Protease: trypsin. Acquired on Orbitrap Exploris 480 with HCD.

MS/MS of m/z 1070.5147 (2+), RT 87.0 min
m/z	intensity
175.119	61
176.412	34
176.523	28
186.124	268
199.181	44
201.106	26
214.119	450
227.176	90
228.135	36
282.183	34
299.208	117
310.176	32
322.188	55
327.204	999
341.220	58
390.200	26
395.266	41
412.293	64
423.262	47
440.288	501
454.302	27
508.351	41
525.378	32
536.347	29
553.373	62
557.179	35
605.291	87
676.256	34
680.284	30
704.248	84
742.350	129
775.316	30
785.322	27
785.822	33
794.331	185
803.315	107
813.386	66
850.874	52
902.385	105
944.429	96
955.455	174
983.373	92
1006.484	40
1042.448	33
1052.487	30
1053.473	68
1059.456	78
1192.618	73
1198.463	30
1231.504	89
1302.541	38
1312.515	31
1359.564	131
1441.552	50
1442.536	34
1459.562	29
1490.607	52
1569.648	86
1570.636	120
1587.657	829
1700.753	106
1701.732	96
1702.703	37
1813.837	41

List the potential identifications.
NVLLLPMGAGDDMAHSQNEK - secure

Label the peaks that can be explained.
[(186.124, "a2"), (199.181, "int LL-CO"), (214.119, "b2"), (227.176, "int LL"), (299.208, "a3"), (310.176, "b3-NH3"), (327.204, "b3"), (390.200, "y3"), (412.293, "a4"), (423.262, "b4-NH3"), (440.288, "b4"), (525.378, "a5"), (536.347, "b5-NH3"), (553.373, "b5"), (605.291, "y5"), (680.284, "y13(2+)"), (742.350, "y6"), (785.322, "y15-H2O(2+)"), (785.822, "y15-NH3(2+)"), (794.331, "y15(2+)"), (813.386, "y7"), (850.874, "y16(2+)"), (944.429, "y8"), (1059.456, "y9"), (1231.504, "y11"), (1302.541, "y12"), (1359.564, "y13"), (1490.607, "y14"), (1569.648, "y15-H2O"), (1570.636, "y15-NH3"), (1587.657, "y15"), (1700.753, "y16"), (1813.837, "y17")]

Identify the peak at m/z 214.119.
m/z 214.119 = b2; the first 2 residues (NV), charge 1+.